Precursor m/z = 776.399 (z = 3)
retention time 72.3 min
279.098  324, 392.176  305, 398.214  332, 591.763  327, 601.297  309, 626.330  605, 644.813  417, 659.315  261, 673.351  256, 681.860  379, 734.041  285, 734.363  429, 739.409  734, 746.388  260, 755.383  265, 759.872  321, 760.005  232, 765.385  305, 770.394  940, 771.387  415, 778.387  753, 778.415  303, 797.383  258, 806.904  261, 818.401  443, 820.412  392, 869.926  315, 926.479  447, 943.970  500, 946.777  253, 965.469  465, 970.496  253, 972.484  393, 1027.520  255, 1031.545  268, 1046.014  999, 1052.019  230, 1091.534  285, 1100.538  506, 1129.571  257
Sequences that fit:
1) KPTNPIEFLANHFDNLSNQK | 0.90
Chemical formula: C104H159N29O32
Explained intensity: 31%
Backbone bonds with an ion: 5 of 19
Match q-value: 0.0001
Peak annotations: b12-NH3^2 673.35 | b12^2 681.86 | b13-H2O^2 746.39 | b13^2 755.38 | y13-H2O^2 765.39 | precursor-H2O^3 770.39 | y7 818.40 | b15^2 869.93 | b16^2 926.48 | y16^2 943.97 | y8 965.47 | y19-NH3^2 1091.53

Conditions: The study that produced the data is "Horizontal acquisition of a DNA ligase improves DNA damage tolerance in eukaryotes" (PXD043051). The sample was taken from Adineta vaga. Sample conditions: material: whole animal soluble protein extract. The protease used was trypsin. Acquisition was done on timsTOF Pro.